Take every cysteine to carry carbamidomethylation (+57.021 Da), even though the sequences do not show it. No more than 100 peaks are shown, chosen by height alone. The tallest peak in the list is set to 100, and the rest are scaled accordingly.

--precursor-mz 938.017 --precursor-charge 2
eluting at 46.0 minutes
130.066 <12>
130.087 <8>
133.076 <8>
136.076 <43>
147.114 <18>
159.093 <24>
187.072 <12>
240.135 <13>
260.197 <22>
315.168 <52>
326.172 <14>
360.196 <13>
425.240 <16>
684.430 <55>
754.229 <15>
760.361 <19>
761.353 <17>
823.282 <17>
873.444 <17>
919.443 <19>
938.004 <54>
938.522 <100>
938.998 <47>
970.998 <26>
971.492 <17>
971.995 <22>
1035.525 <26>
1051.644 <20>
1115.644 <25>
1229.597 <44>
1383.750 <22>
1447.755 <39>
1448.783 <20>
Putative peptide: ASVGISNMGVM[Oxidation]KPDLVIK
How sure: 90%
Molecular formula: C81H143N21O25S2
Calculated mass: 1874.0005 Da
Intensity explained: 41%
Cleavages seen: 6 of 17
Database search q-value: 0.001
Neutral mass: 1874.019 Da
Fragment matches:
y1: 147.114
y2: 260.197
y6: 684.430
y10: 1115.644
y13: 1447.755
b4: 315.168
b8: 760.361
y1-NH3: 130.087
y10-CH4SO: 1051.644
b3-H2O: 240.135
p(2+): 938.004
internal PDL: 326.172
internal PDLV: 425.240

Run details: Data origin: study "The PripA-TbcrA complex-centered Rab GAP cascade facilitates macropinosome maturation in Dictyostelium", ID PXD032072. Sample from Dictyostelium discoideum. The study identifies the PripA-TbcrA complex acting as a Rab GAP cascade during macropinosome maturation in Dictyostelium. Proteins bound to PripA-GFP were pulled down with anti-GFP beads, separated by SDS-PAGE, and each lane was cut into three slices for LC-MS/MS. The proteins were cleaved with trypsin. MS instrument: Q Exactive | fragmentation: HCD.